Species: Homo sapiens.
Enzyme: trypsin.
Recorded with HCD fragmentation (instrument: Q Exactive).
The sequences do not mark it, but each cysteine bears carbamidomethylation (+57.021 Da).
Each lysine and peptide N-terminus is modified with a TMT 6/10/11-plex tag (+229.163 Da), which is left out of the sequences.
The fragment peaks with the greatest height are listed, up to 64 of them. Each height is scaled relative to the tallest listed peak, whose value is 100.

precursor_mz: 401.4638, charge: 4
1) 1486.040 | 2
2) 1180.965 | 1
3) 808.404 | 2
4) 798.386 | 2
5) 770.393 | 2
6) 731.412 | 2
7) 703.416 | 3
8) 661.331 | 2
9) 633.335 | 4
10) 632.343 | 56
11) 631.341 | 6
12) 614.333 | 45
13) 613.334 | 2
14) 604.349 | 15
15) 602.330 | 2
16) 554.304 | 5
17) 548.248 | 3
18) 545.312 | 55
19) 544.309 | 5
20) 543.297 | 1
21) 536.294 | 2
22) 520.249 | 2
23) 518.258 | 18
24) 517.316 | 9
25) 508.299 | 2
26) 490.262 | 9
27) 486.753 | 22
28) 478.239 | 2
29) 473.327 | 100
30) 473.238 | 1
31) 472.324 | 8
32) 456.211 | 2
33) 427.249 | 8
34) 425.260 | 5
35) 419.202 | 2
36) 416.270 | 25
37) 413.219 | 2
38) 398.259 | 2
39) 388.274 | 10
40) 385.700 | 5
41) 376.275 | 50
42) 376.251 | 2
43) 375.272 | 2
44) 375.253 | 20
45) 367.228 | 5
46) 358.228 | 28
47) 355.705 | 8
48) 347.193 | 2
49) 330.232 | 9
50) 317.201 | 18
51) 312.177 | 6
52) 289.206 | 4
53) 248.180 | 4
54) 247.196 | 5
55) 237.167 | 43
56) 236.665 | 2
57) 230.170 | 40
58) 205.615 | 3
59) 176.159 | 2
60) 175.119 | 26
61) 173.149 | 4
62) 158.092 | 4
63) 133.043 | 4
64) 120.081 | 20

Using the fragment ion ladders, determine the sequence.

Neutral mass 1601.826 Da (precursor m/z 401.4638, 4+).

Starting from water plus a proton (19.018), the y series reads from the C-terminus:
y1 175.119: +156.101 = R
y2 312.177: +137.058 = H
y3 425.260: +113.083 = L/I
y4 554.304: +129.044 = E
What is left from the last y ion to MH+: 1048.53 = a gap, not read here

b series, N-terminal residue first, counted from a proton (1.007):
b1 358.228: +357.221 = Q with the terminal +229.16
b2 518.258: +160.030 = C(+57.02)
b3 631.341: +113.083 = L/I

Between the cleavages of b 631.341 and y 554.304, by the precursor mass: 418.20 = a gap, not read here

Combined: QCL<gap 418.20>ELHR. These steps give only the mass of each gap. L is written for L/I.

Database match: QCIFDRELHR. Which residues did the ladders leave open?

418.20 = FDR (calculated 418.196)
Peptide mass: 1601.830 Da (calculated).

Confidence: 0.99
Assignments:
m/z 120.081: immonium F
m/z 133.043: immonium C(cam)
m/z 158.092: y1-NH3+
m/z 175.119: y1+
m/z 230.170: cleaved tag
m/z 312.177: y2+
m/z 330.232: a1+
m/z 347.193: y5-NH3++
m/z 355.705: y5++
m/z 358.228: b1+
m/z 413.219: y6++
m/z 419.202: int(FDR)
m/z 425.260: y3+
m/z 478.239: y7-NH3++
m/z 486.753: y7++
m/z 490.262: a2+
m/z 518.258: b2+
m/z 536.294: y4-H2O+
m/z 543.297: y8++
m/z 548.248: int(FDRE)
m/z 554.304: y4+
m/z 613.334: b3-H2O+
m/z 631.341: b3+
m/z 808.404: y6-NH3+